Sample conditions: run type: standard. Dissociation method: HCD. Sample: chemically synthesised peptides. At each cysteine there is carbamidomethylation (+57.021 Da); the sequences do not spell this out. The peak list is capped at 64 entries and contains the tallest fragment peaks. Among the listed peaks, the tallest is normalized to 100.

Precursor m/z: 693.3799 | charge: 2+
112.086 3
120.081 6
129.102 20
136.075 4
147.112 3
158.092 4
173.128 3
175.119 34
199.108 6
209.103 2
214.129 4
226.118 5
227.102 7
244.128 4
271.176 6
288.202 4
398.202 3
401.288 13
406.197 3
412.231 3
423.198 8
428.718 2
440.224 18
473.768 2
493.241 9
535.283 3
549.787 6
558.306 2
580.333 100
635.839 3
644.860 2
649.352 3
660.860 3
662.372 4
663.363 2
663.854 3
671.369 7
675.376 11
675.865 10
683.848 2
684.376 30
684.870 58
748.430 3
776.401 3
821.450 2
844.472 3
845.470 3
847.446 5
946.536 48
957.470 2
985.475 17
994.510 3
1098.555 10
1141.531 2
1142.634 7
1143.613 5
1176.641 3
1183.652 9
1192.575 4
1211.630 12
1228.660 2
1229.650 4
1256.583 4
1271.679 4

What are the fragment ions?
175.12 is y1, 288.20 is y2, 401.29 is y3, 748.43 is y6, 946.54 is y8, 473.77 is y8(2+), 580.33 is y10(2+), 644.86 is y11(2+), 227.10 is b2, 440.22 is b4, 428.72 is b8(2+), 985.48 is b9, 493.24 is b9(2+), 1098.56 is b10, 549.79 is b10(2+), 1211.63 is b11, 158.09 is y1-17, 271.18 is y2-17, 1142.63 is y10-17, 1271.68 is y11-17, 635.84 is y11-18(2+), 423.20 is b4-17, 199.11 is a2, 412.23 is a4, 1183.65 is a11, 684.38 is prec-18(2+), 684.87 is prec-17(2+), 214.13 is internal GR, 112.09 is imm. R-17, 120.08 is imm. F

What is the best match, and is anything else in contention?
PEGRPTFAELLR (almost certain)

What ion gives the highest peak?
Assignment for m/z 580.333: y10(2+), i.e. the last 10 residues (GRPTFAELLR), charge 2+.

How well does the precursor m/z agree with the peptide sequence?
Compared with the calculated m/z (693.3804), the error amounts to -0.8 ppm.